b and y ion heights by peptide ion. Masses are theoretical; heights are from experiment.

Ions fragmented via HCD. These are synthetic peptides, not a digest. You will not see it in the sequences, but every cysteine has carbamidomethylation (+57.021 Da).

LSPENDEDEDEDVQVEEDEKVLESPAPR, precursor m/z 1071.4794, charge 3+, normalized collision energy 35
1725.865,8 [y15]
1597.807,25 [y14]
1498.738,37 [y13]
1369.696,20 [y12]
1240.653,26 [y11]
1125.626,32 [y10]
996.584,30 [y9]
912.971,6 [y16++]
868.489,58 [y8]
799.407,8 [y14++]
769.420,80 [y7]
656.336,45 [y6]
527.294,100 [y5]
440.262,38 [y4]
427.219,6 [b4]
272.172,24 [y2]
201.123,12 [b2]
175.119,12 [y1]

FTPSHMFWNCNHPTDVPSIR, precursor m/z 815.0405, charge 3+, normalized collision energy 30
1097.999,51 [y18++]
1049.473,16 [y17++]
1021.543,12 [y9]
1005.957,25 [y16++]
937.427,56 [y15++]
884.484,100 [y8]
871.907,54 [y14++]
798.373,38 [y13++]
787.431,6 [y7]
705.333,20 [y12++]
701.308,4 [b6]
686.383,12 [y6]
648.312,6 [y11++]
571.356,42 [y5]
472.288,19 [y4]
442.745,15 [y8++]
249.123,16 [b2]
175.119,22 [y1]

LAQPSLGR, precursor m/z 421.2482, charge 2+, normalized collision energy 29
728.405,9 [y7]
657.368,17 [y6]
529.309,100 [y5]
432.257,9 [y4]
329.188,2 [y6++]
313.187,11 [b3]
265.158,5 [y5++]
232.140,10 [y2]
216.632,2 [y4++]
185.128,18 [b2]
175.119,11 [y1]

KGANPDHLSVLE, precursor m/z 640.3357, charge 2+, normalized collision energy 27
1151.569,6 [y11]
1019.527,26 [b10]
920.458,14 [b9]
909.468,6 [y8]
833.426,18 [b8]
720.342,17 [b7]
697.388,2 [y6]
583.283,6 [b6]
566.809,97 [b11++]
560.329,2 [y5]
510.267,87 [b10++]
460.733,100 [b9++]
447.245,4 [y4]
417.217,27 [b8++]
371.204,4 [b4]
360.675,12 [b7++]
360.213,4 [y3]
261.145,43 [y2]
257.161,2 [b3]
186.124,1 [b2]
148.060,17 [y1]

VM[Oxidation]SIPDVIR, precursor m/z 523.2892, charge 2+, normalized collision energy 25
946.503,3 [y8]
871.459,1 [b8]
799.467,73 [y7]
758.375,1 [b7]
712.435,8 [y6]
659.307,1 [b6]
599.351,100 [y5]
502.298,1 [y4]
473.755,20 [y8++]
447.227,11 [b4]
400.237,1 [y7++]
387.271,6 [y3]
356.721,1 [y6++]
334.143,16 [b3]
300.179,3 [y5++]
288.203,2 [y2]
247.111,49 [b2]
175.119,3 [y1]

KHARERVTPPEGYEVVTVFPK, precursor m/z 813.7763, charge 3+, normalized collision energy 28
1098.582,100 [b19++]
1025.047,44 [b18++]
975.513,14 [b17++]
924.989,14 [b16++]
875.455,17 [b15++]
825.921,20 [b14++]
651.357,11 [b11++]
391.234,25 [y3]
244.166,91 [y2]
147.113,8 [y1]

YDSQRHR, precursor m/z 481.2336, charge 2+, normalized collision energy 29
787.348,19 [b6]
650.289,6 [b5]
399.702,3 [y6++]
342.188,100 [y5++]
312.178,10 [y2]
279.098,3 [b2]
175.119,33 [y1]

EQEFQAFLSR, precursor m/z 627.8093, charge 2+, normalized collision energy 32
1125.569,1 [y9]
997.510,73 [y8]
868.468,69 [y7]
733.315,1 [b6]
721.399,76 [y6]
593.341,100 [y5]
534.219,1 [b4]
522.303,53 [y4]
434.737,2 [y7++]
387.151,12 [b3]
375.235,36 [y3]
361.203,1 [y6++]
262.151,31 [y2]
258.108,19 [b2]
175.119,13 [y1]

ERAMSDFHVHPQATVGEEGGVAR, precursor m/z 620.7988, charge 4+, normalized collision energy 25
946.939,31 [b17++]
882.418,41 [b16++]
873.442,18 [y9]
853.907,44 [b15++]
804.373,61 [b14++]
774.374,85 [y8]
753.849,15 [b13++]
718.330,18 [b12++]
717.353,24 [y7]
704.352,13 [y14++]
693.650,9 [b19+++]
690.288,20 [b6]
674.643,35 [b18+++]
635.823,25 [y13++]
631.628,39 [b17+++]
605.775,36 [b10++]
588.614,28 [b16+++]
588.310,68 [y6]
569.607,16 [b15+++]
537.245,25 [b9++]
536.584,46 [b14+++]
502.902,25 [b13+++]
479.223,17 [b12+++]
459.267,100 [y5]
437.225,7 [y9++]
402.246,28 [y4]
387.691,8 [y8++]
294.659,6 [y6++]
246.156,21 [y2]
175.119,8 [y1]

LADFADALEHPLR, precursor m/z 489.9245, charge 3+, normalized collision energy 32
1283.638,1 [y11]
1180.563,1 [b11]
1168.611,3 [y10]
1021.543,45 [y9]
950.505,65 [y8]
835.478,47 [y7]
764.441,53 [y6]
704.325,3 [b7]
677.841,20 [y12++]
651.357,75 [y5]
642.323,31 [y11++]
584.809,30 [y10++]
522.315,96 [y4]
518.261,3 [b5]
511.275,49 [y9++]
475.756,28 [y8++]
447.224,2 [b4]
418.243,32 [y7++]
385.256,100 [y3]
382.724,10 [y6++]
326.182,5 [y5++]
300.155,34 [b3]
288.203,5 [y2]
261.661,10 [y4++]
185.128,68 [b2]
175.119,25 [y1]

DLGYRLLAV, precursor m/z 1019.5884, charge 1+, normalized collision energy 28
904.561,100 [y8]
902.509,11 [b8]
831.472,4 [b7]
791.477,5 [y7]
605.304,13 [b5]

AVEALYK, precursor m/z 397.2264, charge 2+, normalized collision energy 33
647.340,2 [b6]
623.340,91 [y5]
494.297,40 [y4]
484.277,12 [b5]
423.260,24 [y3]
371.193,18 [b4]
310.176,100 [y2]
300.155,24 [b3]
171.113,47 [b2]
147.113,70 [y1]